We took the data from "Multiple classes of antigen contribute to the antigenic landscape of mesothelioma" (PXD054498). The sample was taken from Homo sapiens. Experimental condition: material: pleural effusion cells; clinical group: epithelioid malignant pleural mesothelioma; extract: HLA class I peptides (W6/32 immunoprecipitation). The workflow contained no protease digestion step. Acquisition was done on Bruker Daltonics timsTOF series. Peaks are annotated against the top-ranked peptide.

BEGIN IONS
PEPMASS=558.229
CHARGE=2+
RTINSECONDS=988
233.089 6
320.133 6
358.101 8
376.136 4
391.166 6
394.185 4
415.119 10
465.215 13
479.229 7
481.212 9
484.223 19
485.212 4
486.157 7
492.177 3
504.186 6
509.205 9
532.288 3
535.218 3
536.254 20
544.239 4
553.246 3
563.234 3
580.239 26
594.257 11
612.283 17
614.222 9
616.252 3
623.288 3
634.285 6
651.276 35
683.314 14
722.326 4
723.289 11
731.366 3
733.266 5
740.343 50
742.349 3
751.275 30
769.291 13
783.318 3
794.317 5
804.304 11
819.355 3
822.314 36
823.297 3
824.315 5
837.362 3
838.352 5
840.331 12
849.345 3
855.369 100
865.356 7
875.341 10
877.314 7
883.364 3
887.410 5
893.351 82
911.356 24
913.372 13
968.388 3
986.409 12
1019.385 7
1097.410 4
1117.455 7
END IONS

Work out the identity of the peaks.
233.089 = a2 | 358.101 = b3-H2O | 376.136 = b7-H2O++ | 394.185 = int GAQH | 415.119 = b4-H2O | 484.223 = y4 | 486.157 = b5-H2O | 504.186 = b5 | 612.283 = y5 | 614.222 = b6-H2O | 683.314 = y6 | 740.343 = y7 | 751.275 = b7-H2O | 769.291 = b7 | 822.314 = b8-H2O | 823.297 = b8-NH3 | 837.362 = y8-H2O | 838.352 = y8-NH3 | 840.331 = b8 | 855.369 = y8 | 883.364 = a9 | 893.351 = b9-H2O | 911.356 = b9 | 968.388 = y9-H2O | 986.409 = y9

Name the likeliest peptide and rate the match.
#1 EMDGAQHAAW, probability 0.99